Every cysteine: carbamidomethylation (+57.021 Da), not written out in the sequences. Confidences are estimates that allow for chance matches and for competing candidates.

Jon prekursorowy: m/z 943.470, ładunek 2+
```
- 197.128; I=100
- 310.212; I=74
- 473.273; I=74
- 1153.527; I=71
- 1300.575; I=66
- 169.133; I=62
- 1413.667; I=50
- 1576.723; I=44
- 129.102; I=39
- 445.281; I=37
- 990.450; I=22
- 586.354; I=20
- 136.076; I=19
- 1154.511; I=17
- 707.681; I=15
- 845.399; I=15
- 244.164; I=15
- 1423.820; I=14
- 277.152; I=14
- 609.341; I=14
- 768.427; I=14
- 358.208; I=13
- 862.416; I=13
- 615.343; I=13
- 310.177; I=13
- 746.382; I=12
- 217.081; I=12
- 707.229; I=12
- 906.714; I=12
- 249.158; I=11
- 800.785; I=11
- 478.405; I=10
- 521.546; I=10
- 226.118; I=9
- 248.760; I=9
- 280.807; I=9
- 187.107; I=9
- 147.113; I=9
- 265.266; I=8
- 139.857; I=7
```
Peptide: PVLYLFYEDMKENPK
Match confidence: 99%
Share of listed intensity explained: 78% | Backbone bonds with an ion: 11 of 14 | Precursor neutral mass: 1884.925 Da
Ions assigned: {"197.13": "b2", "310.21": "b3", "473.27": "b4", "1153.53": "y9", "1300.58": "y10", "169.13": "a2", "1413.67": "y11", "1576.72": "y12", "129.10": "y1-18", "445.28": "a4", "990.45": "y8", "586.35": "b5", "136.08": "imm(Y)", "845.40": "y13^2", "244.16": "y2", "277.15": "int LY", "358.21": "y3", "615.34": "y5", "746.38": "y6", "249.16": "int LY-28", "147.11": "y1"}

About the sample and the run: The sample is from Homo sapiens. Fragmentation type: HCD.